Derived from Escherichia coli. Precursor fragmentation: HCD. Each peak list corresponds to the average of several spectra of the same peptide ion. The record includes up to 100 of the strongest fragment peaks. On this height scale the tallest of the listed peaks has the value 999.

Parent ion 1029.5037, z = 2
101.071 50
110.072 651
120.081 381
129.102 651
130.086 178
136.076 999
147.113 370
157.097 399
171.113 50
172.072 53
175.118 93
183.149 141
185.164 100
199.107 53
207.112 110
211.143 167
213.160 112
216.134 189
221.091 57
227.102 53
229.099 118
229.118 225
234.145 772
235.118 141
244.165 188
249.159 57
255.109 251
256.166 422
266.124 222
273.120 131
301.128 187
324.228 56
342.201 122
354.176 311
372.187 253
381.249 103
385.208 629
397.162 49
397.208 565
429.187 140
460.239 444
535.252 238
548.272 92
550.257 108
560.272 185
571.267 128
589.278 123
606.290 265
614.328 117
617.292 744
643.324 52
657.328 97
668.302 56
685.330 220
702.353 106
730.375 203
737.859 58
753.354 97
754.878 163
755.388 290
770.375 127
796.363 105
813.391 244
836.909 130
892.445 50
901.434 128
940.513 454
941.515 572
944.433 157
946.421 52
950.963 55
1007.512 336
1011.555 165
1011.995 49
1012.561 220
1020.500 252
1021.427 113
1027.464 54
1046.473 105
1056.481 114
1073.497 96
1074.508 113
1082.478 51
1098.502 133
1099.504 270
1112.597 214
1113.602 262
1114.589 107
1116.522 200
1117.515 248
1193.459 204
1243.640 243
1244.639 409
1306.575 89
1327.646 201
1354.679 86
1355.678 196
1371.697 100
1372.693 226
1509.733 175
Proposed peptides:
  LVEY[+44.9851]HQMTAPLIGYYSK	99%
Chemical formula: C94H140N22O28S | Calculated monoisotopic mass: 2056.9928 Da | Backbone bonds with an ion: 14 of 16 | Organism: Escherichia coli | Order taken from the database: L1-V2, P10-L11
Assigned peaks: 136.076 = Y immonium, 234.145 = y(2), 617.292 = y(5), 110.072 = H immonium, 129.102 = y(1)-H2O, 397.208 = y(3), 940.513 = y(8), 147.113 = y(1), 755.388 = y(13) 2+ 13C, 1113.602 = y(10) 13C, 1020.500 = parent-H2O 2+, 1243.640 = y(11), 1112.597 = y(10), 730.375 = y(6), 216.134 = y(2)-H2O, 560.272 = y(4), 130.086 = y(1)-NH3, 1011.555 = y(9), 754.878 = y(13) 2+, 342.201 = b(3), 213.160 = b(2), 1114.589 = y(10) 13C2, 381.249 = PLIG internal, 1371.697 = y(12), 185.164 = a(2), 1354.679 = y(12)-NH3, 324.228 = PLI internal, 101.071 = Q immonium, 397.162 = HQM internal